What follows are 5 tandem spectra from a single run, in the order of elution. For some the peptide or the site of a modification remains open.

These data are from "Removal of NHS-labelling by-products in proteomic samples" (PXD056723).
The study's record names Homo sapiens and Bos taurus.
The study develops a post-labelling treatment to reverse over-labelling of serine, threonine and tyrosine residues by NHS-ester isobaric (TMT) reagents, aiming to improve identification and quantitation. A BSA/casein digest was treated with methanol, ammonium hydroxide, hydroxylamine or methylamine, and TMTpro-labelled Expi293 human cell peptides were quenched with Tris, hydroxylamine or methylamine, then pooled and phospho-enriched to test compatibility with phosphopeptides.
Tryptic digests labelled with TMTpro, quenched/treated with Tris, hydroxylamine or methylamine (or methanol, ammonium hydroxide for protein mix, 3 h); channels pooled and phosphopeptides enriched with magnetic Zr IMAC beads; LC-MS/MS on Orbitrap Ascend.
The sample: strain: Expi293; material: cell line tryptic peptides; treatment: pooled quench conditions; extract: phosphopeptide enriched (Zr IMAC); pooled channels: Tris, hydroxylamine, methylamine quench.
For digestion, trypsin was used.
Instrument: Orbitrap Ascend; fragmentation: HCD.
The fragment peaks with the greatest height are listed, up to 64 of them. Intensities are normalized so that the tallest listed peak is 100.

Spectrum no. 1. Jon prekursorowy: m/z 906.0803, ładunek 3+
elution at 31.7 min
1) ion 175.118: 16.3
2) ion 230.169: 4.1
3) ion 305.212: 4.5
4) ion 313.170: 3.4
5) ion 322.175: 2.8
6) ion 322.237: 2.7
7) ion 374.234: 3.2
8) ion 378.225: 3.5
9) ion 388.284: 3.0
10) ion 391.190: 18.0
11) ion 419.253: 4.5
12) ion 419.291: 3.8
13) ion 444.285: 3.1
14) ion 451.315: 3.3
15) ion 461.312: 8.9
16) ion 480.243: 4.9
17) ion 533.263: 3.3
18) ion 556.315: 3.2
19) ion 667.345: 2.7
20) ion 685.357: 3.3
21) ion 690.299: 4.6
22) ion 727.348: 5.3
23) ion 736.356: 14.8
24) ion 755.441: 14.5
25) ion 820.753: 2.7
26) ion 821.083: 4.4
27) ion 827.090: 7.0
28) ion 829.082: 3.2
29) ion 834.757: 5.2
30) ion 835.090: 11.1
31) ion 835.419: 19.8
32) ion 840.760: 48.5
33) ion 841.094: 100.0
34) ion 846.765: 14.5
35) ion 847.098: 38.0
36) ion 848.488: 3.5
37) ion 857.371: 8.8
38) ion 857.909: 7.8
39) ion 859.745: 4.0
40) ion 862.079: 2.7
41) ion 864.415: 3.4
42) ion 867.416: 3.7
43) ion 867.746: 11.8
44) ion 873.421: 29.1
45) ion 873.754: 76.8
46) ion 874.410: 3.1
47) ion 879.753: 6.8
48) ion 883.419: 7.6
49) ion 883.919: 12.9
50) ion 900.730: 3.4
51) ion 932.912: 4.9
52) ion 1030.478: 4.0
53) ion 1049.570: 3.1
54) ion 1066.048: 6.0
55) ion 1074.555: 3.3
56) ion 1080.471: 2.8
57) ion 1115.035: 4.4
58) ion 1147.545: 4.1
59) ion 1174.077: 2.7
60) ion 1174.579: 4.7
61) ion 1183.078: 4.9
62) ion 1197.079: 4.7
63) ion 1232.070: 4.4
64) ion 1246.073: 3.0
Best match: (tmtpro)-RPQS(ph)PGAS(ph)PSQAERLPSDSER, highly likely, 85%
Marked peaks:
1) ion 175.118: 16.3 <y1>
2) ion 230.169: 4.1 <unknown>
3) ion 305.212: 4.5 <cleaved tag>
4) ion 313.170: 3.4 <unknown>
5) ion 322.175: 2.8 <unknown>
6) ion 322.237: 2.7 <unknown>
7) ion 374.234: 3.2 <unknown>
8) ion 378.225: 3.5 <b4-H3PO4 2+>
9) ion 388.284: 3.0 <unknown>
10) ion 391.190: 18.0 <y3>
11) ion 419.253: 4.5 <unknown>
12) ion 419.291: 3.8 <unknown>
13) ion 444.285: 3.1 <unknown>
14) ion 451.315: 3.3 <unknown>
15) ion 461.312: 8.9 <b1>
16) ion 480.243: 4.9 <y8 2+>
17) ion 533.263: 3.3 <unknown>
18) ion 556.315: 3.2 <unknown>
19) ion 667.345: 2.7 <unknown>
20) ion 685.357: 3.3 <unknown>
21) ion 690.299: 4.6 <y6>
22) ion 727.348: 5.3 <y13-H2O 2+>
23) ion 736.356: 14.8 <y13 2+>
24) ion 755.441: 14.5 <b4-H3PO4>
25) ion 820.753: 2.7 <unknown>
26) ion 821.083: 4.4 <unknown>
27) ion 827.090: 7.0 <unknown>
28) ion 829.082: 3.2 <unknown>
29) ion 834.757: 5.2 <unknown>
30) ion 835.090: 11.1 <unknown>
31) ion 835.419: 19.8 <unknown>
32) ion 840.760: 48.5 <unknown>
33) ion 841.094: 100.0 <unknown>
34) ion 846.765: 14.5 <unknown>
35) ion 847.098: 38.0 <unknown>
36) ion 848.488: 3.5 <unknown>
37) ion 857.371: 8.8 <unknown>
38) ion 857.909: 7.8 <unknown>
39) ion 859.745: 4.0 <unknown>
40) ion 862.079: 2.7 <unknown>
41) ion 864.415: 3.4 <unknown>
42) ion 867.416: 3.7 <unknown>
43) ion 867.746: 11.8 <unknown>
44) ion 873.421: 29.1 <p-H3PO4 3+>
45) ion 873.754: 76.8 <p-H3PO4 3+ isotope>
46) ion 874.410: 3.1 <unknown>
47) ion 879.753: 6.8 <unknown>
48) ion 883.419: 7.6 <y17-H3PO4 2+>
49) ion 883.919: 12.9 <y17-H3PO4 2+ isotope>
50) ion 900.730: 3.4 <unknown>
51) ion 932.912: 4.9 <unknown>
52) ion 1030.478: 4.0 <unknown>
53) ion 1049.570: 3.1 <unknown>
54) ion 1066.048: 6.0 <unknown>
55) ion 1074.555: 3.3 <unknown>
56) ion 1080.471: 2.8 <unknown>
57) ion 1115.035: 4.4 <unknown>
58) ion 1147.545: 4.1 <b8-H3PO4>
59) ion 1174.077: 2.7 <unknown>
60) ion 1174.579: 4.7 <unknown>
61) ion 1183.078: 4.9 <unknown>
62) ion 1197.079: 4.7 <unknown>
63) ion 1232.070: 4.4 <unknown>
64) ion 1246.073: 3.0 <unknown>

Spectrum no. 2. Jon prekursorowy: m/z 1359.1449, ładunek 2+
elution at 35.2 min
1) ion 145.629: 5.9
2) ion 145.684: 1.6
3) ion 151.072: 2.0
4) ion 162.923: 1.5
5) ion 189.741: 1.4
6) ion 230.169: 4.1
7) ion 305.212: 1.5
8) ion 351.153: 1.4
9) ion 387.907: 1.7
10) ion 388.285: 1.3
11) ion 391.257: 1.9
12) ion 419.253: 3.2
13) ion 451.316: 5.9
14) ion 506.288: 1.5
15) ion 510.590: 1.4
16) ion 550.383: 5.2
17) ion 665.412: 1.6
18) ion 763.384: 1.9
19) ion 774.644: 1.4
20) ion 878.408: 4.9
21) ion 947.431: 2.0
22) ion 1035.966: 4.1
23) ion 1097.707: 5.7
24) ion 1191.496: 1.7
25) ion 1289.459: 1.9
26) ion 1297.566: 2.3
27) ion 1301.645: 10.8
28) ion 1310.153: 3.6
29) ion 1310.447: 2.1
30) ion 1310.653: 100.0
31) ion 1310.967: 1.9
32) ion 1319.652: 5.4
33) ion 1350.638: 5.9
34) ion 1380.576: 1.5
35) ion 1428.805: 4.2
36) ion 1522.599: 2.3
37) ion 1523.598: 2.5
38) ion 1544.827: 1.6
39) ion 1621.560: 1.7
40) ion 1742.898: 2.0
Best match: (tmtpro)-NSQEDS(ph)EDSEDK(tmtpro)DVK(tmtpro), almost certain, 99%
Marked peaks:
1) ion 145.629: 5.9 <unknown>
2) ion 145.684: 1.6 <unknown>
3) ion 151.072: 2.0 <unknown>
4) ion 162.923: 1.5 <unknown>
5) ion 189.741: 1.4 <unknown>
6) ion 230.169: 4.1 <unknown>
7) ion 305.212: 1.5 <cleaved tag>
8) ion 351.153: 1.4 <unknown>
9) ion 387.907: 1.7 <unknown>
10) ion 388.285: 1.3 <unknown>
11) ion 391.257: 1.9 <a1>
12) ion 419.253: 3.2 <b1>
13) ion 451.316: 5.9 <y1>
14) ion 506.288: 1.5 <b2>
15) ion 510.590: 1.4 <unknown>
16) ion 550.383: 5.2 <y2>
17) ion 665.412: 1.6 <y3>
18) ion 763.384: 1.9 <b4>
19) ion 774.644: 1.4 <unknown>
20) ion 878.408: 4.9 <b5>
21) ion 947.431: 2.0 <b6-H3PO4>
22) ion 1035.966: 4.1 <unknown>
23) ion 1097.707: 5.7 <y4>
24) ion 1191.496: 1.7 <b8-H3PO4>
25) ion 1289.459: 1.9 <unknown>
26) ion 1297.566: 2.3 <unknown>
27) ion 1301.645: 10.8 <unknown>
28) ion 1310.153: 3.6 <p-H3PO4 2+>
29) ion 1310.447: 2.1 <unknown>
30) ion 1310.653: 100.0 <unknown>
31) ion 1310.967: 1.9 <unknown>
32) ion 1319.652: 5.4 <unknown>
33) ion 1350.638: 5.9 <p-NH3 2+>
34) ion 1380.576: 1.5 <unknown>
35) ion 1428.805: 4.2 <y7>
36) ion 1522.599: 2.3 <b11-H3PO4>
37) ion 1523.598: 2.5 <b11-H3PO4 isotope>
38) ion 1544.827: 1.6 <unknown>
39) ion 1621.560: 1.7 <unknown>
40) ion 1742.898: 2.0 <unknown>

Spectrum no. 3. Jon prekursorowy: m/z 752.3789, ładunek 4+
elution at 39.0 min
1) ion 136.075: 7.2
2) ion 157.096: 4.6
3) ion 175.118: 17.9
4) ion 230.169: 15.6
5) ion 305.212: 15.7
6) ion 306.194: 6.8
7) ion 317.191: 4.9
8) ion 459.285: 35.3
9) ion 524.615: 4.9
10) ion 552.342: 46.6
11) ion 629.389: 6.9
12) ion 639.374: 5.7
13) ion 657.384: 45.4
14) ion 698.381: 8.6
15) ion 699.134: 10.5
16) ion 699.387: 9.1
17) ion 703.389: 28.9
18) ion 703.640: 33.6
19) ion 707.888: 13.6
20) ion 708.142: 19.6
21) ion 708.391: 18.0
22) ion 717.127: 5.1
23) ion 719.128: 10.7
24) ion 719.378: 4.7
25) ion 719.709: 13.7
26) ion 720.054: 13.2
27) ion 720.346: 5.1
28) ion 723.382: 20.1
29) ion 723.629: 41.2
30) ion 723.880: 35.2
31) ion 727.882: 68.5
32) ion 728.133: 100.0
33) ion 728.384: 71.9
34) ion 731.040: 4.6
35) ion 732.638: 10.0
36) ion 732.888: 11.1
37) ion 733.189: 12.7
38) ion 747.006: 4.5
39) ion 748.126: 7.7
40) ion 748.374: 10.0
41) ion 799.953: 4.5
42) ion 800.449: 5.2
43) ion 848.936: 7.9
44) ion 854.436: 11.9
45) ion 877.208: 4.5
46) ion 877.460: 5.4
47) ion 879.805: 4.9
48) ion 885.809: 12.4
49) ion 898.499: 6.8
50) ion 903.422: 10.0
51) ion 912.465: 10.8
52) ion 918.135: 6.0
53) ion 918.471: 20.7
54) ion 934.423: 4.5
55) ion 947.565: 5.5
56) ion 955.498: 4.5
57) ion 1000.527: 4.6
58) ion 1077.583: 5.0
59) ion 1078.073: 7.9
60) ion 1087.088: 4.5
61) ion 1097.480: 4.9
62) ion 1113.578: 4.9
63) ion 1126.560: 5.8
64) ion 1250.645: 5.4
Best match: (tmtpro)-PGPTPSGTNVGS(ph)SGRS(ph)PSK(tmtpro)AVAAR, about even, 40% or (tmtpro)-PGPTPSGTNVGSS(ph)GRS(ph)PSK(tmtpro)AVAAR, about even, 40%
The doubt is over which residue is modified.
Marked peaks, assuming the first:
1) ion 136.075: 7.2 <unknown>
2) ion 157.096: 4.6 <unknown>
3) ion 175.118: 17.9 <y1>
4) ion 230.169: 15.6 <unknown>
5) ion 305.212: 15.7 <cleaved tag>
6) ion 306.194: 6.8 <unknown>
7) ion 317.191: 4.9 <y3>
8) ion 459.285: 35.3 <b2>
9) ion 524.615: 4.9 <unknown>
10) ion 552.342: 46.6 <y8 2+>
11) ion 629.389: 6.9 <a4>
12) ion 639.374: 5.7 <b4-H2O>
13) ion 657.384: 45.4 <b4>
14) ion 698.381: 8.6 <unknown>
15) ion 699.134: 10.5 <unknown>
16) ion 699.387: 9.1 <unknown>
17) ion 703.389: 28.9 <unknown>
18) ion 703.640: 33.6 <unknown>
19) ion 707.888: 13.6 <unknown>
20) ion 708.142: 19.6 <unknown>
21) ion 708.391: 18.0 <unknown>
22) ion 717.127: 5.1 <unknown>
23) ion 719.128: 10.7 <unknown>
24) ion 719.378: 4.7 <unknown>
25) ion 719.709: 13.7 <unknown>
26) ion 720.054: 13.2 <unknown>
27) ion 720.346: 5.1 <unknown>
28) ion 723.382: 20.1 <unknown>
29) ion 723.629: 41.2 <unknown>
30) ion 723.880: 35.2 <unknown>
31) ion 727.882: 68.5 <p-H3PO4 4+>
32) ion 728.133: 100.0 <p-H3PO4 4+ isotope>
33) ion 728.384: 71.9 <p-H3PO4 4+ 2nd isotope>
34) ion 731.040: 4.6 <unknown>
35) ion 732.638: 10.0 <unknown>
36) ion 732.888: 11.1 <unknown>
37) ion 733.189: 12.7 <unknown>
38) ion 747.006: 4.5 <unknown>
39) ion 748.126: 7.7 <p-NH3 4+>
40) ion 748.374: 10.0 <p-NH3 4+ isotope>
41) ion 799.953: 4.5 <unknown>
42) ion 800.449: 5.2 <unknown>
43) ion 848.936: 7.9 <y14-H3PO4 2+>
44) ion 854.436: 11.9 <unknown>
45) ion 877.208: 4.5 <unknown>
46) ion 877.460: 5.4 <unknown>
47) ion 879.805: 4.9 <unknown>
48) ion 885.809: 12.4 <unknown>
49) ion 898.499: 6.8 <unknown>
50) ion 903.422: 10.0 <b16-H3PO4 2+>
51) ion 912.465: 10.8 <unknown>
52) ion 918.135: 6.0 <unknown>
53) ion 918.471: 20.7 <unknown>
54) ion 934.423: 4.5 <unknown>
55) ion 947.565: 5.5 <unknown>
56) ion 955.498: 4.5 <y16-H3PO4 2+>
57) ion 1000.527: 4.6 <unknown>
58) ion 1077.583: 5.0 <unknown>
59) ion 1078.073: 7.9 <unknown>
60) ion 1087.088: 4.5 <unknown>
61) ion 1097.480: 4.9 <unknown>
62) ion 1113.578: 4.9 <b9>
63) ion 1126.560: 5.8 <y20-H3PO4 2+>
64) ion 1250.645: 5.4 <unknown>

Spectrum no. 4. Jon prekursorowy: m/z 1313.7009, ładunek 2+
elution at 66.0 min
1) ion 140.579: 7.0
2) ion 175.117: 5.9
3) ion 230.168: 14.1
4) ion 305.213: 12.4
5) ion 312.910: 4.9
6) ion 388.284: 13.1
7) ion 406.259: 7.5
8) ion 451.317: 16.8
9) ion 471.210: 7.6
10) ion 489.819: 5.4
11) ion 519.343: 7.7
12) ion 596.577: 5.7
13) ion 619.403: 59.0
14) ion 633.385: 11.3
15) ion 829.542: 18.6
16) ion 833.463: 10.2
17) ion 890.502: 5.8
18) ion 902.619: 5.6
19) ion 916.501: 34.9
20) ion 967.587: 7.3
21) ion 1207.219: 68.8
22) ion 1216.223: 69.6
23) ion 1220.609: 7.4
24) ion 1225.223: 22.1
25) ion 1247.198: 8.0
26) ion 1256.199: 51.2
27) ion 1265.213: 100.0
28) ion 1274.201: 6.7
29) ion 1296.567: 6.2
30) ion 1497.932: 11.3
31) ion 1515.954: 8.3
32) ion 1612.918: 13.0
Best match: (tmtpro)-TLNAET(ph)PK(tmtpro)SS(ph)PLPAK(tmtpro), more likely than not, 75% or (tmtpro)-TLNAET(ph)PK(tmtpro)S(ph)SPLPAK(tmtpro), less likely, 20%
The doubt is over which residue is modified.
Marked peaks, assuming the first:
1) ion 140.579: 7.0 <unknown>
2) ion 175.117: 5.9 <unknown>
3) ion 230.168: 14.1 <unknown>
4) ion 305.213: 12.4 <cleaved tag>
5) ion 312.910: 4.9 <unknown>
6) ion 388.284: 13.1 <unknown>
7) ion 406.259: 7.5 <b1>
8) ion 451.317: 16.8 <y1>
9) ion 471.210: 7.6 <unknown>
10) ion 489.819: 5.4 <unknown>
11) ion 519.343: 7.7 <b2>
12) ion 596.577: 5.7 <unknown>
13) ion 619.403: 59.0 <y3>
14) ion 633.385: 11.3 <b3>
15) ion 829.542: 18.6 <y5>
16) ion 833.463: 10.2 <b5>
17) ion 890.502: 5.8 <unknown>
18) ion 902.619: 5.6 <unknown>
19) ion 916.501: 34.9 <b6-H3PO4>
20) ion 967.587: 7.3 <unknown>
21) ion 1207.219: 68.8 <unknown>
22) ion 1216.223: 69.6 <unknown>
23) ion 1220.609: 7.4 <unknown>
24) ion 1225.223: 22.1 <unknown>
25) ion 1247.198: 8.0 <unknown>
26) ion 1256.199: 51.2 <unknown>
27) ion 1265.213: 100.0 <unknown>
28) ion 1274.201: 6.7 <unknown>
29) ion 1296.567: 6.2 <unknown>
30) ion 1497.932: 11.3 <unknown>
31) ion 1515.954: 8.3 <unknown>
32) ion 1612.918: 13.0 <y9>

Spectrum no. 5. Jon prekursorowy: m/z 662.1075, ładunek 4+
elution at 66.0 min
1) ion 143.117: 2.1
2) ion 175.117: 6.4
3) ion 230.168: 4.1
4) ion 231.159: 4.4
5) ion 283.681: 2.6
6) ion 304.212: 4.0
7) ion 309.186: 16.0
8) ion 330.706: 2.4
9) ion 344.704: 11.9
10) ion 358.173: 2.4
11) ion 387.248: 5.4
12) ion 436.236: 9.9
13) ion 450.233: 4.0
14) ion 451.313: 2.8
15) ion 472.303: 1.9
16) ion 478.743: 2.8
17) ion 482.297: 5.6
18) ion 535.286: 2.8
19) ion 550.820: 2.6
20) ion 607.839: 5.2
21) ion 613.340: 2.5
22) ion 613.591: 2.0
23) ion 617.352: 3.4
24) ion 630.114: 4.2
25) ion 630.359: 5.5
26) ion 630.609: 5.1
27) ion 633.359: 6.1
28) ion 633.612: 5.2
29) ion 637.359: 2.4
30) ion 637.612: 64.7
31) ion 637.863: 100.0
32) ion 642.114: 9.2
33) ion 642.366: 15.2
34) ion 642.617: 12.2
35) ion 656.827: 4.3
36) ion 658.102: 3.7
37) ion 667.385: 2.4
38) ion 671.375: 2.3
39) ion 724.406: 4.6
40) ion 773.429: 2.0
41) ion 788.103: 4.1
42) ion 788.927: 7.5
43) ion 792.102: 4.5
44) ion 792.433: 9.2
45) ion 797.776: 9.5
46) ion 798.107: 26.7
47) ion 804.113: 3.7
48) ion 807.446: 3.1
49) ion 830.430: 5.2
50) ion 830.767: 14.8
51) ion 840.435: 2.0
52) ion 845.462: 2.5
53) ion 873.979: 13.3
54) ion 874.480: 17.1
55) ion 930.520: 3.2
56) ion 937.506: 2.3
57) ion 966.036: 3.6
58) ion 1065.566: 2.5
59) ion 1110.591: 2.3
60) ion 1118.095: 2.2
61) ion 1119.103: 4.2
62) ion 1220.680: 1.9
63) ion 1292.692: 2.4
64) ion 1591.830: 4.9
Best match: (tmtpro)-RSS(ph)AIGIENIQEVQEK(tmtpro)R, more likely than not, 70% or (tmtpro)-RS(ph)SAIGIENIQEVQEK(tmtpro)R, less likely, 30%
The doubt is over which residue is modified.
Marked peaks, assuming the first:
1) ion 143.117: 2.1 <unknown>
2) ion 175.117: 6.4 <y1>
3) ion 230.168: 4.1 <unknown>
4) ion 231.159: 4.4 <b1 2+>
5) ion 283.681: 2.6 <unknown>
6) ion 304.212: 4.0 <y2 2+>
7) ion 309.186: 16.0 <b3-H3PO4 2+>
8) ion 330.706: 2.4 <unknown>
9) ion 344.704: 11.9 <b4-H3PO4 2+>
10) ion 358.173: 2.4 <b3 2+>
11) ion 387.248: 5.4 <unknown>
12) ion 436.236: 9.9 <unknown>
13) ion 450.233: 4.0 <b5 2+>
14) ion 451.313: 2.8 <unknown>
15) ion 472.303: 1.9 <unknown>
16) ion 478.743: 2.8 <b6 2+>
17) ion 482.297: 5.6 <y5 2+>
18) ion 535.286: 2.8 <b7 2+>
19) ion 550.820: 2.6 <b8-H3PO4 2+>
20) ion 607.839: 5.2 <b9-H3PO4 2+>
21) ion 613.340: 2.5 <unknown>
22) ion 613.591: 2.0 <unknown>
23) ion 617.352: 3.4 <unknown>
24) ion 630.114: 4.2 <unknown>
25) ion 630.359: 5.5 <unknown>
26) ion 630.609: 5.1 <unknown>
27) ion 633.359: 6.1 <unknown>
28) ion 633.612: 5.2 <unknown>
29) ion 637.359: 2.4 <unknown>
30) ion 637.612: 64.7 <p-H3PO4 4+>
31) ion 637.863: 100.0 <p-H3PO4 4+ isotope>
32) ion 642.114: 9.2 <unknown>
33) ion 642.366: 15.2 <unknown>
34) ion 642.617: 12.2 <unknown>
35) ion 656.827: 4.3 <b9 2+>
36) ion 658.102: 3.7 <unknown>
37) ion 667.385: 2.4 <y8 2+>
38) ion 671.375: 2.3 <unknown>
39) ion 724.406: 4.6 <y9 2+>
40) ion 773.429: 2.0 <unknown>
41) ion 788.103: 4.1 <unknown>
42) ion 788.927: 7.5 <y10 2+>
43) ion 792.102: 4.5 <unknown>
44) ion 792.433: 9.2 <unknown>
45) ion 797.776: 9.5 <unknown>
46) ion 798.107: 26.7 <unknown>
47) ion 804.113: 3.7 <unknown>
48) ion 807.446: 3.1 <unknown>
49) ion 830.430: 5.2 <unknown>
50) ion 830.767: 14.8 <unknown>
51) ion 840.435: 2.0 <unknown>
52) ion 845.462: 2.5 <y11 2+>
53) ion 873.979: 13.3 <y12 2+>
54) ion 874.480: 17.1 <y12 2+ isotope>
55) ion 930.520: 3.2 <y13 2+>
56) ion 937.506: 2.3 <unknown>
57) ion 966.036: 3.6 <y14 2+>
58) ion 1065.566: 2.5 <unknown>
59) ion 1110.591: 2.3 <unknown>
60) ion 1118.095: 2.2 <unknown>
61) ion 1119.103: 4.2 <unknown>
62) ion 1220.680: 1.9 <y7>
63) ion 1292.692: 2.4 <unknown>
64) ion 1591.830: 4.9 <unknown>